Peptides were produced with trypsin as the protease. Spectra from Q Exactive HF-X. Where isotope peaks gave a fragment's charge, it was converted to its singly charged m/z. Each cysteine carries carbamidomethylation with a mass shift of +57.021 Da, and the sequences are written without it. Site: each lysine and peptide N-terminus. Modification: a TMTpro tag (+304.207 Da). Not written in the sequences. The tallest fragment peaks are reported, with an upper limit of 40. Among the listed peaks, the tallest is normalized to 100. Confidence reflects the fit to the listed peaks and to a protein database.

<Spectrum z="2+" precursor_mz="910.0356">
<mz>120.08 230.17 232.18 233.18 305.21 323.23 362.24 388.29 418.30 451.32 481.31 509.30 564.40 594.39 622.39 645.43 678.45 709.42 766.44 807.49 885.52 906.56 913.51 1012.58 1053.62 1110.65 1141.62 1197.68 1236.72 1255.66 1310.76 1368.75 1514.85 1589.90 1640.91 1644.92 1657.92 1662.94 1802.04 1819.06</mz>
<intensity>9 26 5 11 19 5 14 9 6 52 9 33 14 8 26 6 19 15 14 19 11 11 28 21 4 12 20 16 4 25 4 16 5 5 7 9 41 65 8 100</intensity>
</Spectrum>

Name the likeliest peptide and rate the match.
GFISGFVENIK
Match probability: 0.99

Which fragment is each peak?
imm. F = 120.08 | tag ion = 305.21 | b1 = 362.24 | y1 = 451.32 | a2 = 481.31 | b2 = 509.30 | y2 = 564.40 | a3 = 594.39 | b3 = 622.39 | y3 = 678.45 | b4 = 709.42 | b5 = 766.44 | y4 = 807.49 | a6 = 885.52 | y5 = 906.56 | b6 = 913.51 | b7 = 1012.58 | y6 = 1053.62 | y7 = 1110.65 | b8 = 1141.62 | y8 = 1197.68 | b9 = 1255.66 | y9 = 1310.76 | b10 = 1368.75 | prec = 1819.06

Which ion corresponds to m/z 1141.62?
The ion at m/z 1141.62 is b8, corresponding to the first 8 residues (GFISGFVE), charge 1+.